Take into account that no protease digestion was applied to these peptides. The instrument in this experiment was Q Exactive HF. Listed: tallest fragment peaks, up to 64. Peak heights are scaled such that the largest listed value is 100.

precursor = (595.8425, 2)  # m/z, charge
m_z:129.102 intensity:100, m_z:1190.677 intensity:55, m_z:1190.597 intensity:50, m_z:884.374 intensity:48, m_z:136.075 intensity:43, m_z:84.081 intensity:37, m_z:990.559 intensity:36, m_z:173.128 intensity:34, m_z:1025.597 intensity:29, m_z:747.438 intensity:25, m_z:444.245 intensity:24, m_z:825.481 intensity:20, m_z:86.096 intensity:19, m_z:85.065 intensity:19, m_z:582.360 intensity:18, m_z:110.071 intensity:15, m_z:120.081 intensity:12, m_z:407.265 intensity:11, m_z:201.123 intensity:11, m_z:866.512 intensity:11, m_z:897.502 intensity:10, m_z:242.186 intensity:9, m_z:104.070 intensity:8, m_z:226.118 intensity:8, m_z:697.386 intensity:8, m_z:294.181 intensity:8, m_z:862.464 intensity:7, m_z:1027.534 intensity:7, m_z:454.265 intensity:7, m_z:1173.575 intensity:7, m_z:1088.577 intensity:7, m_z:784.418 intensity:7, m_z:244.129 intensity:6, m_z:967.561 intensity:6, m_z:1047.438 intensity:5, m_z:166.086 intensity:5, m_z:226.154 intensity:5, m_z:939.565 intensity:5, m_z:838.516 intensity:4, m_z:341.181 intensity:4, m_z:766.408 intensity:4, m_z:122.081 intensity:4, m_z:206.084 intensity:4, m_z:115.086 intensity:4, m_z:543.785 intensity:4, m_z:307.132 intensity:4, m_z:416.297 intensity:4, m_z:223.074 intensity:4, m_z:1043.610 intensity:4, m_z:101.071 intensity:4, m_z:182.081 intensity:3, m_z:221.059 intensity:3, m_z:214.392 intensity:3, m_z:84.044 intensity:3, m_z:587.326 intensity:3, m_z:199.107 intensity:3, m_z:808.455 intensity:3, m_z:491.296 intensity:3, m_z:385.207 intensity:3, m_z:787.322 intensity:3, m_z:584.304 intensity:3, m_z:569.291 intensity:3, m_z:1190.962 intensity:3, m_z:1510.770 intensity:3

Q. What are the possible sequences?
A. SIKDPKDLKF
Posterior probability: 0.99

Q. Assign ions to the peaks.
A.
84.081	imm K-NH3
86.096	imm L/I
120.081	imm F
166.086	y1
173.128	a2
201.123	b2
294.181	y2
341.181	int(KDP)
407.265	y3
444.245	b4
454.265	int(IKDP)
582.360	int(PKDLK)
587.326	parent-NH3++
747.438	y6
766.408	b7-H2O
784.418	b7
862.464	y7
897.502	b8
990.559	y8
1025.597	b9
1190.677	parent

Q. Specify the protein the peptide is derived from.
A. Peroxisomal multifunctional enzyme type 2 (HSD17B4, P51659, Homo sapiens), residues 354 to 363.

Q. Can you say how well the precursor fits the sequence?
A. m/z calculated: 595.8426. Resulting error: -0.2 ppm.

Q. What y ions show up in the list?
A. y1, y2, y3, y6, y7 and y8.